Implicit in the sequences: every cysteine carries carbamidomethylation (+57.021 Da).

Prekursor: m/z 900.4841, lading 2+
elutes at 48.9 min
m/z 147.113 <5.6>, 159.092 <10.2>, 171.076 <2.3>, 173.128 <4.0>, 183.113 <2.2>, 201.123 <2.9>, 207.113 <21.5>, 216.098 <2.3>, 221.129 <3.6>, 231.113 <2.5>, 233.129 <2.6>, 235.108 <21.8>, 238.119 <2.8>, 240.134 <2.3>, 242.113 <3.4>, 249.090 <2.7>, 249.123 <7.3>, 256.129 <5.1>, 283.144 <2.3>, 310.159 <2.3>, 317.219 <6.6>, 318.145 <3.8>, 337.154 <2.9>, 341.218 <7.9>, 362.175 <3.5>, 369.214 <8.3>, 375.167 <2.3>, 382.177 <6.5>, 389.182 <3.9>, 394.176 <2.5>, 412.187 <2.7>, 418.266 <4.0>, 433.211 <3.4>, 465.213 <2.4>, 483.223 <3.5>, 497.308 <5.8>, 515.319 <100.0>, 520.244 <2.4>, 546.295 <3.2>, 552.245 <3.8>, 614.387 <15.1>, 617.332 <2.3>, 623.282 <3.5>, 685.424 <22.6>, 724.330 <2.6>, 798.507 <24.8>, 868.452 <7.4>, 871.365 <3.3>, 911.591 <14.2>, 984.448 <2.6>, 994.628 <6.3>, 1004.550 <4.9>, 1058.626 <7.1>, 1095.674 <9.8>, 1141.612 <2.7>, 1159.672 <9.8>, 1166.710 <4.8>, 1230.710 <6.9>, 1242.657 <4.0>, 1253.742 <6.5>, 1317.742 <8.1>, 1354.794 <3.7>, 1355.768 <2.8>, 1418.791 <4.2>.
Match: AYFTSATM(ox)IIAVPTGIK - 99%
Mods: oxidation on M8; Chemical formula: C83H134N18O24S; Calculated monoisotopic mass: 1798.9539 Da; Cleavages seen: 14 of 16; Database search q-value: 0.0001; Stretches of unproven order: A1-Y2, G15-I16
Annotation:
m/z 147.113 <5.6> (y1+), 159.092 <10.2> (?), 171.076 <2.3> (?), 173.128 <4.0> (?), 183.113 <2.2> (?), 201.123 <2.9> (?), 207.113 <21.5> (a2+), 216.098 <2.3> (?), 221.129 <3.6> (internal FT-CO), 231.113 <2.5> (internal FT-H2O), 233.129 <2.6> (?), 235.108 <21.8> (b2+), 238.119 <2.8> (internal PTG-H2O), 240.134 <2.3> (?), 242.113 <3.4> (?), 249.090 <2.7> (internal TM(ox)), 249.123 <7.3> (internal FT), 256.129 <5.1> (internal PTG), 283.144 <2.3> (?), 310.159 <2.3> (?), 317.219 <6.6> (y3+), 318.145 <3.8> (?), 337.154 <2.9> (?), 341.218 <7.9> (?), 362.175 <3.5> (internal TM(ox)I), 369.214 <8.3> (internal AVPT), 375.167 <2.3> (?), 382.177 <6.5> (b3+), 389.182 <3.9> (?), 394.176 <2.5> (internal YFT-H2O), 412.187 <2.7> (internal YFT), 418.266 <4.0> (y4+), 433.211 <3.4> (internal ATM(ox)I), 465.213 <2.4> (b4-H2O+), 483.223 <3.5> (b4+), 497.308 <5.8> (y5-H2O+), 515.319 <100.0> (y5+), 520.244 <2.4> (?), 546.295 <3.2> (?), 552.245 <3.8> (b5-H2O+), 614.387 <15.1> (y6+), 617.332 <2.3> (?), 623.282 <3.5> (b6-H2O+), 685.424 <22.6> (y7+), 724.330 <2.6> (b7-H2O+), 798.507 <24.8> (y8+), 868.452 <7.4> (?), 871.365 <3.3> (b8-H2O+), 911.591 <14.2> (y9+), 984.448 <2.6> (b9-H2O+), 994.628 <6.3> (y10-CH4SO+), 1004.550 <4.9> (?), 1058.626 <7.1> (y10+), 1095.674 <9.8> (y11-CH4SO+), 1141.612 <2.7> (?), 1159.672 <9.8> (y11+), 1166.710 <4.8> (y12-CH4SO+), 1230.710 <6.9> (y12+), 1242.657 <4.0> (?), 1253.742 <6.5> (y13-CH4SO+), 1317.742 <8.1> (y13+), 1354.794 <3.7> (y14-CH4SO+), 1355.768 <2.8> (?), 1418.791 <4.2> (y14+).

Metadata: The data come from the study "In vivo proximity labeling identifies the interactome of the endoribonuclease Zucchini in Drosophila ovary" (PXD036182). organism=Drosophila melanogaster. Ovaries lysed in SDS, acetone precipitated, urea denatured, reduced, alkylated, trypsin digested; biotinylated peptides enriched on streptavidin beads and eluted with acetonitrile/TFA; label-free LC-MS/MS on Orbitrap Eclipse. Recorded for this sample: material: ovary; genotype: transgenic Zucchini-TurboID; treatment: bait: Zucchini-TurboID; extract: streptavidin-enriched biotinylated peptides. The protein sample was treated with trypsin for digestion. The mass spectrometer used was Orbitrap Eclipse, with HCD as the fragmentation method.